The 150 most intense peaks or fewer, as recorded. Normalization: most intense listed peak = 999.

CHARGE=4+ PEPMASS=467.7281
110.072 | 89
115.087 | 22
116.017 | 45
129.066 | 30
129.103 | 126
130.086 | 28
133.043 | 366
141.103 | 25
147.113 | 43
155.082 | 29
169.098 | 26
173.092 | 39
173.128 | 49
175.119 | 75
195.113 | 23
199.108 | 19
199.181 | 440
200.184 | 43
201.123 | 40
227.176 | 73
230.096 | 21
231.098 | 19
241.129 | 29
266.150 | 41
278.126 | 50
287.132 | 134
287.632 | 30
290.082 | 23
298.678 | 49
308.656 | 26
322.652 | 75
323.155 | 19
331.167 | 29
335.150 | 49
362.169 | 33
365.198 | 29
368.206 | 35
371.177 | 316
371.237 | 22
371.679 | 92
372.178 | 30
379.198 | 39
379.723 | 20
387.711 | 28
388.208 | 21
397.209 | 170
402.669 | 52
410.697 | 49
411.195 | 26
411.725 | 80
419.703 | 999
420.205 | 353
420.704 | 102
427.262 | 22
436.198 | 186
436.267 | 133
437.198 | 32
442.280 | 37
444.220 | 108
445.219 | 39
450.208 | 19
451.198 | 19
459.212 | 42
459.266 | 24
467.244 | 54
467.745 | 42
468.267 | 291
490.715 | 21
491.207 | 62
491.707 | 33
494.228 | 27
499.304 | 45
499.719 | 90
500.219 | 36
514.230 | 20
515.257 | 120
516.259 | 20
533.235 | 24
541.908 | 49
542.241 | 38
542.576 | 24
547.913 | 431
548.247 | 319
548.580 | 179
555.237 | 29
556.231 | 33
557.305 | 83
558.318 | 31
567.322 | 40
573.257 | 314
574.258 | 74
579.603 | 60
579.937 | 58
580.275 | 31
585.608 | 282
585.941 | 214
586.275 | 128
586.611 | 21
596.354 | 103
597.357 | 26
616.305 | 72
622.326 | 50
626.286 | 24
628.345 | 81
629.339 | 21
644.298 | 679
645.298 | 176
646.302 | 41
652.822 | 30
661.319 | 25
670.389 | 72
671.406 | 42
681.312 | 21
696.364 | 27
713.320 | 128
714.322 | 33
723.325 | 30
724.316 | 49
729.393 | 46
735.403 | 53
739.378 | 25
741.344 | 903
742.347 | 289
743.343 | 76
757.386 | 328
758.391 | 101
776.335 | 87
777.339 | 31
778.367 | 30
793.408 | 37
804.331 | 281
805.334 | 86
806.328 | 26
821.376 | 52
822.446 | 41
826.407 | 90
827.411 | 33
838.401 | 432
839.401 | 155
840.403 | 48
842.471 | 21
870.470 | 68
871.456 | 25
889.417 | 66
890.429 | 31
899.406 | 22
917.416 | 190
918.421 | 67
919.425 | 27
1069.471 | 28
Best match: LLTRADAEC[Carbamidomethyl]PPAHTC[Carbamidomethyl]R
Reliability: very strong, 99%
PTMs: carbamidomethylation on C9 and carbamidomethylation on C15; Chemical formula: C76H126N26O25S2; Calculated monoisotopic mass: 1866.8829 Da; Error: +0.2 ppm; Matched intensity: 65%; Bonds covered: 12 of 15; Stretches of unproven order: R4-D6, A7-E8
Identified fragments: 419.703 y7++ | 741.344 y6 | 644.298 y5 | 199.181 a2 | 838.401 y7 | 547.913 y14+++ | 133.043 imm. C(cam) | 420.205 y7++ M+1 | 548.247 y14+++ M+1 | 371.177 y6++ | 573.257 y4 | 742.347 y6 M+1 | 585.608 y15+++ | 585.941 y15+++ M+1 | 436.198 y3 | 548.580 y14+++ M+2 | 645.298 y5 M+1 | 839.401 y7 M+1 | 287.132 y4++ | 586.275 y15+++ M+2 | 444.220 int TRAD | 420.704 y7++ M+2 | 371.679 y6++ M+1 | 499.719 y8++ | 110.072 imm. H | 175.119 y1 | 322.652 y5++ | 574.258 y4 M+1 | 227.176 b2 | 670.389 b6 | 870.470 b8 | 491.207 y8-NH3++ | 278.126 y4-H2O++ | 410.697 y7-H2O++ | 335.150 y2 | 724.316 y6-NH3 | 840.403 y7 M+2 | 200.184 a2 M+1 | 646.302 y5 M+2 | 266.150 int PPA | 445.219 int TRAD M+1 | 442.280 int LTRA | 500.219 y8++ M+1 | 491.707 y8-NH3++ M+1 | 556.231 y4-NH3 | 362.169 y6-H2O++ | 437.198 y3 M+1 | 372.178 y6++ M+2 | 287.632 y4++ M+1 | 411.195 y7-H2O++ M+1 | 169.098 int PA | 141.103 int PA-CO | 626.286 y5-H2O | 290.082 int EC[Carbamidomethyl] | 195.113 int PP | 842.471 a8 | 490.715 y8-H2O++ | 586.611 y15+++ M+3 | 514.230 y13+++ | 323.155 y5++ M+1

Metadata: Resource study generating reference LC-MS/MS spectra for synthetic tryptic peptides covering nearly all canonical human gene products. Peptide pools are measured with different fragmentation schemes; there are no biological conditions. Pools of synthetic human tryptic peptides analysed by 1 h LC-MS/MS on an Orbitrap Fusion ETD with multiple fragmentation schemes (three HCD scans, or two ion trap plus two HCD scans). Recorded for this sample: run type: standard. Peptide fragmentation: HCD. Source: synthetic peptides.